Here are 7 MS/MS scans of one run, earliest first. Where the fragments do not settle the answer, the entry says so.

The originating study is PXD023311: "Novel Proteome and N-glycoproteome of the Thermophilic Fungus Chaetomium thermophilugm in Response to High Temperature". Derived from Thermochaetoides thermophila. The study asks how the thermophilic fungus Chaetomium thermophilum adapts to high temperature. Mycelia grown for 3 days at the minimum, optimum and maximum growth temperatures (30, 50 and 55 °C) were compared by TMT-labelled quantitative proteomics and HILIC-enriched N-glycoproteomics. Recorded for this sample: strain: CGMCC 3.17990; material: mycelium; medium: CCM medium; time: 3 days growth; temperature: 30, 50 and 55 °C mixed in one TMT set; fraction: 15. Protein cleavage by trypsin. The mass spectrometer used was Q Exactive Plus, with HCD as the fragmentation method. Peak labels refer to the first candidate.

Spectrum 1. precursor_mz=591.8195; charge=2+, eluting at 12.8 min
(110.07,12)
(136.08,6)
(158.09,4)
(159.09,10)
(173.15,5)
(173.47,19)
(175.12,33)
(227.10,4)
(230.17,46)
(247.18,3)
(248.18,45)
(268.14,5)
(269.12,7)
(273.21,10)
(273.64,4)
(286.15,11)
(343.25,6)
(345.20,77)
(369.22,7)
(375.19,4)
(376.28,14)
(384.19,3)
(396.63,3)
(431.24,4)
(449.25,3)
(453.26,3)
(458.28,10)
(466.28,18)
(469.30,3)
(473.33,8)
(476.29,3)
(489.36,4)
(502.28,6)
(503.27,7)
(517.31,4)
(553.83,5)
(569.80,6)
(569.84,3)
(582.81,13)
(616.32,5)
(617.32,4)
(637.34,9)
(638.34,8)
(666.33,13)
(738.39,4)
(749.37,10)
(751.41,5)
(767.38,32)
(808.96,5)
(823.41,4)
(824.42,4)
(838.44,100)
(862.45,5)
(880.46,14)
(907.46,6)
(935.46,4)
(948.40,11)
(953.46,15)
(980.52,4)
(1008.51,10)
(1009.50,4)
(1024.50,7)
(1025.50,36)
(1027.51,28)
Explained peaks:
175.12  y1 +R
517.31  y4 +TLQ
751.41  y6 +AY
838.44  y7 +S
345.20  b1 +(+229.16)-N(+0.98)
503.27  b3 +SA
666.33  b4 +Y
767.38  b5 +T
880.46  b6 +L
1008.51  b7 +Q
158.09  y1-NH3
286.15  y2-NH3
749.37  b5-H2O
862.45  b6-H2O
638.34  a4
980.52  a7
582.81  prec-H2O++
136.08  immonium Y
230.17  whole tag
Best candidate: (+229.16)-N(+0.98)SAYTLQR, probability 99%
Calculated monoisotopic mass: 1181.6243 Da | Intensity explained: 51% | Bond coverage: 7 of 7

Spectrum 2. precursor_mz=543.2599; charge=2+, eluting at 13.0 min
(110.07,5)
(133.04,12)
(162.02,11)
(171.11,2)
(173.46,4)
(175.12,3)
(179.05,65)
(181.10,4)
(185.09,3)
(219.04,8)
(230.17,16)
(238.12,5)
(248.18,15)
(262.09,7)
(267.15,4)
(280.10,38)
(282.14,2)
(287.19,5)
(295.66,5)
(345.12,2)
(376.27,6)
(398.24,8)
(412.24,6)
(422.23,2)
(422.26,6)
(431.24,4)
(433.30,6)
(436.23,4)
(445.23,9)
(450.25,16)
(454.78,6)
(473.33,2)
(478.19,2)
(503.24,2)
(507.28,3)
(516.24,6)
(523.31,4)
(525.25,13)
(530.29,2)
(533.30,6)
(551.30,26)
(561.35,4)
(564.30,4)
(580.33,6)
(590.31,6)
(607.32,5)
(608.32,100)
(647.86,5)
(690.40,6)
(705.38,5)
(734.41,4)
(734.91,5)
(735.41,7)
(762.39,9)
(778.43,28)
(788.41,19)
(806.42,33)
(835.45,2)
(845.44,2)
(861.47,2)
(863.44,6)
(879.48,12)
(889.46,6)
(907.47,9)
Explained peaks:
179.05  y1 +C(+57.02)
280.10  y2 +T
478.19  y4 +PT
287.19  b1 +(+229.16)-G
450.25  b2 +Y
551.30  b3 +T
608.32  b4 +G
705.38  b5 +P
806.42  b6 +T
907.47  b7 +T
262.09  y2-H2O
590.31  b4-H2O
788.41  b6-H2O
889.46  b7-H2O
422.26  a2
523.31  a3
580.33  a4
778.43  a6
879.48  a7
133.04  immonium C(cam)
230.17  whole tag
Best candidate: (+229.16)-GYTGPTTC(+57.02), probability 99%
Calculated monoisotopic mass: 1084.5062 Da | Intensity explained: 66% | Bond coverage: 7 of 7 | Peptide ends: one end was not made by the enzyme

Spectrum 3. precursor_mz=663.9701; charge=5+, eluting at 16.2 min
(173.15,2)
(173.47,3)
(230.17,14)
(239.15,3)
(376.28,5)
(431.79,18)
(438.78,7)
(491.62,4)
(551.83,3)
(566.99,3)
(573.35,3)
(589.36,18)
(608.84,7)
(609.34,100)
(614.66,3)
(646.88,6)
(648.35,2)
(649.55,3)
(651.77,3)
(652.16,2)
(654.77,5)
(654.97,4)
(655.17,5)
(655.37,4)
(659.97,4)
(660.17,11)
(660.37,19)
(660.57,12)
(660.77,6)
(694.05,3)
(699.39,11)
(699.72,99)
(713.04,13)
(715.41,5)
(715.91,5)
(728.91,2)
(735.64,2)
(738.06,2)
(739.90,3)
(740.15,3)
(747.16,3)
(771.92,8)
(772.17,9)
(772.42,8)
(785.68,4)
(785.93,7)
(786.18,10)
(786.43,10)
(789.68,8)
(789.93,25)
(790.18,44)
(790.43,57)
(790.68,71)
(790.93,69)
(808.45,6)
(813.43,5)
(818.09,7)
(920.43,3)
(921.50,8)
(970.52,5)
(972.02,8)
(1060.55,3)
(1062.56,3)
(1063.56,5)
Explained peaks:
376.28  y1 +K(+229.16)
431.79  y3++ +K(+229.16)E
589.36  y6++ +LSD
646.88  y7++ +D
715.41  y8++ +H
808.45  y9++ +W
921.50  y11++ +PE
614.66  y11+++
699.72  y13+++ +VR
738.06  y14+++ +D
813.43  y16+++ +PE
438.78  b4++
551.83  b6++ +PE
609.34  b7++ +D
491.62  b9+++ +VR
566.99  b11+++ +PE
713.04  b14+++ +WHD
818.09  b17+++ +LSD
1060.55  b14-NH3++
659.97  prec-H2O^5
660.17  prec-NH3^5
699.39  K(+229.16)PED internal
230.17  whole tag
660.37  prec-NH3^5 iso1
660.57  prec-NH3^5 iso2
660.77  prec-NH3^5 iso3
715.91  y8++ iso1
Best candidate: (+229.16)-TSTK(+229.16)PEDVRPEWHDLSDK(+229.16)EK(+229.16) picked at isotope +2, probability 99%
Calculated monoisotopic mass: 3312.8125 Da | Intensity explained: 48% | Bond coverage: 10 of 19

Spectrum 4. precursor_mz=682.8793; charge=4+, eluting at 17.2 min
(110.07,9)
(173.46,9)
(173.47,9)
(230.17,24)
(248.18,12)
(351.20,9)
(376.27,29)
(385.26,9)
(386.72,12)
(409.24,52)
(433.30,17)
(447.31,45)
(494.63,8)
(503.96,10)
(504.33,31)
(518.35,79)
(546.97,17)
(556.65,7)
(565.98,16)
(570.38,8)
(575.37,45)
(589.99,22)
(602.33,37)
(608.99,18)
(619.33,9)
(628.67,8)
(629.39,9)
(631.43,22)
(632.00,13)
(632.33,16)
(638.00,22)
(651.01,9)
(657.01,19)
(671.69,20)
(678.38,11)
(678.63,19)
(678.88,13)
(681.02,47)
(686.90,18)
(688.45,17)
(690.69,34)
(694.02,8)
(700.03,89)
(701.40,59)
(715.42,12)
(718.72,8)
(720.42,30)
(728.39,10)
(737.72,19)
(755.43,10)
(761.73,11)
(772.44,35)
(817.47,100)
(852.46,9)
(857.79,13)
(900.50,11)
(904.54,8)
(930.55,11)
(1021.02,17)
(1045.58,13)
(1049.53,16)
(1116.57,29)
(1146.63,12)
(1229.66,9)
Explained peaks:
376.27  y1 +K(+229.16)
447.31  y2 +A
518.35  y3 +A
631.43  y4 +I
904.54  y7 +SGE
570.38  b3 +(+229.16)-LIN
629.39  b7++
686.90  b8++ +D
755.43  b9++ +H
503.96  b9+++
546.97  b10+++ +E
608.99  b11+++ +E(+57.02)
638.00  b12+++ +S
657.01  b13+++ +G
1049.53  b14++ +E
700.03  b14+++
737.72  b15+++ +I
678.38  prec-H2O++++
678.63  prec-NH3++++
110.07  immonium H
230.17  whole tag
678.88  prec-NH3++++ iso1
Best candidate: (+229.16)-LINC(+57.02)GLK(+229.16)DHEE(+57.02)SGEIAAK(+229.16), probability 30%; else (+229.16)-LINC(+57.02)GLK(+229.16)DHE(+57.02)ESGEIAAK(+229.16), probability 30%; else (+229.16)-LINC(+57.02)GLK(+229.16)DH(+57.02)EESGEIAAK(+229.16), probability 10%
The doubt is over which residue is modified.

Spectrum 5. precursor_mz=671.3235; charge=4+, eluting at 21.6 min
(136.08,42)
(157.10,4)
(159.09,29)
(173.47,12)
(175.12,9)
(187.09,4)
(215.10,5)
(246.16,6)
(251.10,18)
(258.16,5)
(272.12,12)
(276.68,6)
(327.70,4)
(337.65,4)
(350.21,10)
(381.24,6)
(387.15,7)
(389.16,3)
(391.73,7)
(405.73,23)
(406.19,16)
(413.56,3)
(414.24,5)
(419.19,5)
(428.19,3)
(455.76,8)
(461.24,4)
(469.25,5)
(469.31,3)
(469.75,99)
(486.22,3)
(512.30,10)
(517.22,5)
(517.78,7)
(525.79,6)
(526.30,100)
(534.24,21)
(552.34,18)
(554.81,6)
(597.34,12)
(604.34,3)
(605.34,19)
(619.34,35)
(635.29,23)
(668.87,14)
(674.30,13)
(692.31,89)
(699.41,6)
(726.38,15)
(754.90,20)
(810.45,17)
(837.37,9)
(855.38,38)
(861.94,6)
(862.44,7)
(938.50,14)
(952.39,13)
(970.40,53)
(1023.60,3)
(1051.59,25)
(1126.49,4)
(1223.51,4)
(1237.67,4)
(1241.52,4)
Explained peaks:
175.12  y1 +R
246.16  y2 +A
406.19  y3 +C(+57.02)
534.24  y4 +Q
635.29  y5 +T
692.31  y6 +G
855.38  y7 +Y
428.19  y7++
970.40  y8 +D
1126.49  y10 +GV
1241.52  y11 +D
389.16  y3-NH3
517.22  y4-NH3
674.30  y6-H2O
337.65  y6-H2O++
837.37  y7-H2O
419.19  y7-H2O++
952.39  y8-H2O
1223.51  y11-H2O
272.12  VDG internal
136.08  immonium Y
159.09  immonium W
Best candidate: (+229.16)-AHAMFQQLWVDGVDYGTQC(+57.02)AR, probability 99%
Calculated monoisotopic mass: 2681.2682 Da | Intensity explained: 41% | Bond coverage: 10 of 20 | Peptide ends: one end was not made by the enzyme

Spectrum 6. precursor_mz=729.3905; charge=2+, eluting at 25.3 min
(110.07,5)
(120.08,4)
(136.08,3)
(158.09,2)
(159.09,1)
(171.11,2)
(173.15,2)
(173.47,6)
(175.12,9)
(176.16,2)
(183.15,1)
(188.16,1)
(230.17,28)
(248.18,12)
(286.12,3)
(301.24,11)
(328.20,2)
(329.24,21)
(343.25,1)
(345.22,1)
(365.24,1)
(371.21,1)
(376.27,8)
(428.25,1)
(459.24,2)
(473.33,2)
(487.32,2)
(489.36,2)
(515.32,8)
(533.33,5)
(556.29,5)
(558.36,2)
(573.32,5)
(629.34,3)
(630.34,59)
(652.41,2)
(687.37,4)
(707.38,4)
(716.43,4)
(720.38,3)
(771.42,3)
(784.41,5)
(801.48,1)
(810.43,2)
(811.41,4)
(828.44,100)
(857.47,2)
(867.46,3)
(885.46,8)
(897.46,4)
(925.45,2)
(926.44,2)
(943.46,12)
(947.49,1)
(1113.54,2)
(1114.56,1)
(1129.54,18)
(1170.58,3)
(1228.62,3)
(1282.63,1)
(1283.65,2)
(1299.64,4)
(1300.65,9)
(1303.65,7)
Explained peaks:
175.12  y1 +R
345.22  y3 +GI
573.32  y5 +PM
771.42  y7 +PT
828.44  y8 +G
943.46  y9 +N(+0.98)
1129.54  y10 +W
329.24  b1 +(+229.16)-V
515.32  b2 +W
630.34  b3 +N(+0.98)
687.37  b4 +G
784.41  b5 +P
885.46  b6 +T
1170.58  b9 +PMG
1283.65  b10 +I
158.09  y1-NH3
328.20  y3-NH3
459.24  y4-NH3
556.29  y5-NH3
810.43  y8-H2O
811.41  y8-NH3
925.45  y9-H2O
926.44  y9-NH3
867.46  b6-H2O
301.24  a1
487.32  a2
857.47  a6
720.38  prec-H2O++
171.11  GI internal
286.12  PMG internal
159.09  immonium W
230.17  whole tag
Best candidate: (+229.16)-VWN(+0.98)GPTPMGIR, probability 99%
Calculated monoisotopic mass: 1456.7700 Da | Intensity explained: 75% | Bond coverage: 9 of 10

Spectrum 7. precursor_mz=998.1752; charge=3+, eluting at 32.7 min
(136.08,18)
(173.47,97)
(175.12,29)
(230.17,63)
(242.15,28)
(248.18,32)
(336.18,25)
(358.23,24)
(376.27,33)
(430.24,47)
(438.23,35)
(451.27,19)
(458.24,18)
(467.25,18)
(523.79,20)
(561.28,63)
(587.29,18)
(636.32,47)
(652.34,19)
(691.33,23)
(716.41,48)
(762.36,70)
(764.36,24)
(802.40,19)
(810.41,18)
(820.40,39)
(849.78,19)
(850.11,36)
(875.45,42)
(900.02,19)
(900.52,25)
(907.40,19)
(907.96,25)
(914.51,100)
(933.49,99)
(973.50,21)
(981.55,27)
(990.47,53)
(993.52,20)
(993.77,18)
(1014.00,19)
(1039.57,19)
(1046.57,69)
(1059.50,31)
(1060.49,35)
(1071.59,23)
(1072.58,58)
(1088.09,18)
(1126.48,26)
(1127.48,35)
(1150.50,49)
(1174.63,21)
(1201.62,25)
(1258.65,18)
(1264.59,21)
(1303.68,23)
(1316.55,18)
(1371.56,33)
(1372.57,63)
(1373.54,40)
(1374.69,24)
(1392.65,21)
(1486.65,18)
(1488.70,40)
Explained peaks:
175.12  y1 +R
636.32  b4
820.40  b6 +PS
933.49  b7 +L
1046.57  b8 +L
1174.63  b9 +Q
1303.68  b10 +E
802.40  b6-H2O
230.17  whole tag
Best candidate: (+229.16)-TSMSPSLLQEAIDNGEGTPTPM(+15.99)LSIR picked at isotope +2, probability 85%
Calculated monoisotopic mass: 2989.4939 Da | Intensity explained: 19% | Bond coverage: 7 of 25